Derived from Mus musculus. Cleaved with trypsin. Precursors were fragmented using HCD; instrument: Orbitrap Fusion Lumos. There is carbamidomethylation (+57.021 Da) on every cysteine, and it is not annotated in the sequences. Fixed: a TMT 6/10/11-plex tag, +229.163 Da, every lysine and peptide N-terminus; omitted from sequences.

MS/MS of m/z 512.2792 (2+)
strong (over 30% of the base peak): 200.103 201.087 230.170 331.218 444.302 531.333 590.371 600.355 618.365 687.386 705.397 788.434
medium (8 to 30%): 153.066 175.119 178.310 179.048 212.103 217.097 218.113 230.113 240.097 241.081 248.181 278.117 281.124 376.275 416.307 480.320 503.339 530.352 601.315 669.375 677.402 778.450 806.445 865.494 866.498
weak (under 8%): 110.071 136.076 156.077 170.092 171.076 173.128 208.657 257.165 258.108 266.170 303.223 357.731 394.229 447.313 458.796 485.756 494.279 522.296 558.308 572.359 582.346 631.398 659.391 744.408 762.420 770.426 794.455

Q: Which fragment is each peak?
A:
- 218.113: y2 +QA
- 331.218: b1 +T
- 444.302: b2 +L
- 531.333: b3 +S
- 618.365: b4 +S
- 705.397: b5 +S
- 806.445: b6 +T
- 200.103: y2-H2O
- 201.087: y2-NH3
- 600.355: b4-H2O
- 687.386: b5-H2O
- 788.434: b6-H2O
- 303.223: a1
- 416.307: a2
- 503.339: a3
- 590.371: a4
- 677.402: a5
- 778.450: a6
- 212.103: int(TQ-H2O)
- 230.113: int(TQ)
- 230.170: whole tag

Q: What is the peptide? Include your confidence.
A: {"TLSSSTQA": "secure, 99%"}